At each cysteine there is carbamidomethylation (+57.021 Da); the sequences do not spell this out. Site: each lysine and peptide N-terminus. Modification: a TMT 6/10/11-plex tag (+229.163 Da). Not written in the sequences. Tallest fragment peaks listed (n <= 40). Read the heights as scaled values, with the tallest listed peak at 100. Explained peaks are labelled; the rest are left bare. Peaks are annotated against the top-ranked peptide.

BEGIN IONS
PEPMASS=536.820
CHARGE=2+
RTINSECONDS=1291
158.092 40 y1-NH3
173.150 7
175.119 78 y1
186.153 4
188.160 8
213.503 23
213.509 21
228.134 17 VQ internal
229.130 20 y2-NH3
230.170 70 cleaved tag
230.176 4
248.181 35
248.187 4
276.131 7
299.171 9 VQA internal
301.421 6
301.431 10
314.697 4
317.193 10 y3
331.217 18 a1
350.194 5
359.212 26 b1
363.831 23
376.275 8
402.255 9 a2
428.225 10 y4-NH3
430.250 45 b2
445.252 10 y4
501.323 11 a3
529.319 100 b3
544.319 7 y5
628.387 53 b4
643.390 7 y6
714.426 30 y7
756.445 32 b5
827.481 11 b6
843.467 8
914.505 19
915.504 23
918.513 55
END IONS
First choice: EAVVQAAR
Confidence: high
Modified residues: only the fixed ones; Intensity explained: 69%; Source protein: Catenin alpha-3 (Ctnna3, Q65CL1); Position in protein: 119-126; Protein's organism: Mus musculus; Measured neutral mass: 1071.625 Da

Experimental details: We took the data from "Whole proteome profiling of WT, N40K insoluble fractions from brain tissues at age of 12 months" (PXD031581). Sample origin: Mus musculus. Conditions of this sample: run type: fraction series; material: hippocampus; time: 12 months of age; extract: RIPA-insoluble fraction (8 M urea, 2% SDS); tmt mix: wild type and N40K transgenic; fraction: 30. Digestion was done with trypsin. The mass spectrometer used was Q Exactive HF, with HCD as the fragmentation method.